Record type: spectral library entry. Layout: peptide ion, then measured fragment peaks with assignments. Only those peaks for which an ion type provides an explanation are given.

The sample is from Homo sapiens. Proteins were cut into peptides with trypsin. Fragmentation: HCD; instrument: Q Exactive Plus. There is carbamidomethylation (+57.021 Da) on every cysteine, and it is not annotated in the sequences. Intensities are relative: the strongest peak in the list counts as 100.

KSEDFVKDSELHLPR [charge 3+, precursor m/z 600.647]
* 594.970 -> 100 "precursor-NH3³⁺"
* 836.420 -> 99 "y14²⁺"
* 175.119 -> 80 "y1"
* 272.171 -> 62 "y2"
* 110.071 -> 56 "immonium H"
* 120.081 -> 53 "immonium F"
* 385.256 -> 51 "y3"
* 966.494 -> 51 "y8"
* 261.662 -> 43 "y4²⁺"
* 522.317 -> 40 "y4"
* 594.653 -> 35 "precursor-H2O³⁺"
* 792.911 -> 34 "y13²⁺"
* 460.198 -> 28 "b4"
Probability: 99%

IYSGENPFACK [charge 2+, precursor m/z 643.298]
* 1009.439 -> 100 "y9"
* 136.076 -> 95 "immonium Y"
* 249.159 -> 86 "a2"
* 129.102 -> 65 "y1-H2O"
* 622.299 -> 39 "y5"
* 277.153 -> 32 "b2"
* 1172.504 -> 26 "y10"
* 244.094 -> 26 "int. EN"
* 147.113 -> 22 "y1"
* 922.410 -> 20 "y8"
* 120.081 -> 16 "immonium F"
* 307.144 -> 14 "y2"
* 865.392 -> 11 "y7"
* 187.071 -> 9 "int. GE"
* 378.181 -> 9 "y3"
* 130.086 -> 7 "y1-NH3"
Probability: 99%

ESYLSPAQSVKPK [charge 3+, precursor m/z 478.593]
* 136.076 -> 100 "immonium Y"
* 129.102 -> 94 "y1-H2O"
* 427.757 -> 58 "y8²⁺"
* 471.273 -> 47 "y9²⁺"
* 147.113 -> 37 "y1"
* 244.165 -> 31 "y2"
* 558.363 -> 20 "y5"
* 757.459 -> 19 "y7"
* 686.417 -> 17 "y6"
* 130.086 -> 17 "y1-NH3"
* 527.816 -> 11 "y10²⁺"
* 226.155 -> 11 "y2-H2O"
* 362.138 -> 9 "b3-H2O"
Probability: 99%